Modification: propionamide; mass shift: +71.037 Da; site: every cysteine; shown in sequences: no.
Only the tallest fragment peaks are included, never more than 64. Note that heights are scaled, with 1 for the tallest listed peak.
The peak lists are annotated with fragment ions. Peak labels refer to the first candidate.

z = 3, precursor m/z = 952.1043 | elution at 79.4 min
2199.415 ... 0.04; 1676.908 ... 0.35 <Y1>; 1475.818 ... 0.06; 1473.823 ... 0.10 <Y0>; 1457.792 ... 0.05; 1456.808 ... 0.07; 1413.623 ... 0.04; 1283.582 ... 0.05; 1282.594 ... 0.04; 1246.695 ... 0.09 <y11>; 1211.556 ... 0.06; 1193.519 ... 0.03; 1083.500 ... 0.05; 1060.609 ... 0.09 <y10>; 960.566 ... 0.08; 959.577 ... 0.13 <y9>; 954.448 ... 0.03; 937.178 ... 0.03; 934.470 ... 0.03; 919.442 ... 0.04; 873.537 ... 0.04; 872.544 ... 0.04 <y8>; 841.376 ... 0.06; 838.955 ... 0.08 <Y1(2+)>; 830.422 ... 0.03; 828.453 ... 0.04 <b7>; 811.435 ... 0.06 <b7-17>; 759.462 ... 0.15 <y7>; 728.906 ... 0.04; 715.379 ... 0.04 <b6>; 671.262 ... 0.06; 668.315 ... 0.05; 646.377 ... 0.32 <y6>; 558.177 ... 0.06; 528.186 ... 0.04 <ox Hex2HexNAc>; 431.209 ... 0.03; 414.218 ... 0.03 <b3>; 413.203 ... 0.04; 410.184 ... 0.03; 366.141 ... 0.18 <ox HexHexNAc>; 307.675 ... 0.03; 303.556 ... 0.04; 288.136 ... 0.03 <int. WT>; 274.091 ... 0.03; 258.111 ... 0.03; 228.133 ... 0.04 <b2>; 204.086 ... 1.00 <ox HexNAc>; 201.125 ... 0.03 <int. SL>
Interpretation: LN[+1378.4757]WTSLLPTSITK selected as M+2 - strong
Explained intensity: 69%
Protein match: Neutral cholesterol ester hydrolase 1 (NCEH1, Q1JQE6)
Protein's organism: Bos taurus
Order not shown by the fragments: L1-N2, P8-K13

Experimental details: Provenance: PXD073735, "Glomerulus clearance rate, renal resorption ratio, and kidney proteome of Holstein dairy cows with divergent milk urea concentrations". The sample was prepared from Bos taurus. Conditions of this sample: strain: German Holstein; material: kidney cortex and medulla; medium: total mixed ration, 15% crude protein. Proteolysis was carried out with trypsin. Tandem mass spectra were obtained on Q Exactive HF.